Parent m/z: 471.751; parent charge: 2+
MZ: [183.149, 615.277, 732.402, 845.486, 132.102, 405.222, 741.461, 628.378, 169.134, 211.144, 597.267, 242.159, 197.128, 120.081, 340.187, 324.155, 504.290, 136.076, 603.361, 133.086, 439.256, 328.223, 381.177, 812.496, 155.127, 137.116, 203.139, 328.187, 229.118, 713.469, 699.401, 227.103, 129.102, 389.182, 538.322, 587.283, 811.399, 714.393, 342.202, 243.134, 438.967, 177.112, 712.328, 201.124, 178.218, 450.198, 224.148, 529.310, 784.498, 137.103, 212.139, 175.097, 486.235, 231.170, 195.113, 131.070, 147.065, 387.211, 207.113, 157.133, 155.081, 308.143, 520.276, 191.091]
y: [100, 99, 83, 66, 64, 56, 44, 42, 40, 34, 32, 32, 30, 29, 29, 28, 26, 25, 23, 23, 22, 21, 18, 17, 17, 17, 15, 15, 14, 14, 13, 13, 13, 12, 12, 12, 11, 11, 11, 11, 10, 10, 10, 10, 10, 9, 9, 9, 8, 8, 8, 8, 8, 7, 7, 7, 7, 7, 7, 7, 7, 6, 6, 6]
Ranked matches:
1. FSGPPEPVL [firm, 98%]
Calculated mass: 941.4858 Da | Bond coverage: 5 of 8 | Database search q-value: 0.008 | Source protein: Protein transport protein Sec23A (SEC23A, Q15436) | Protein positions: 628-636 | Order taken from the database: F1-P4
Peak identities: y1 132.102, y2 231.170, y3 328.223, b4 389.182, b5 486.235, b6 615.277, b7 712.328, b8 811.399, y4-H2O 439.256, b6-H2O 597.267, a2 207.113, a6 587.283, int. PPE 324.155, int. GPPE 381.177, int. PPEPV 520.276, immonium F 120.081

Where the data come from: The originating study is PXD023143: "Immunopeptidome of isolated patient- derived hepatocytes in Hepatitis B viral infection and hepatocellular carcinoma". Sample species: Homo sapiens. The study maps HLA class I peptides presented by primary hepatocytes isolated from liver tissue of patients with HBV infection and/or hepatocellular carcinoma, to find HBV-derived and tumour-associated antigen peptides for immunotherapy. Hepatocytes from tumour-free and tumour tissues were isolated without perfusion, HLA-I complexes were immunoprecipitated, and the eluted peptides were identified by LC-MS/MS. Sample conditions: extract: HLA-I bound peptides (immunoprecipitation). Keep in mind that nobody digested this sample with a protease before measuring it. Instrument = Orbitrap Fusion Lumos; fragmentation = HCD.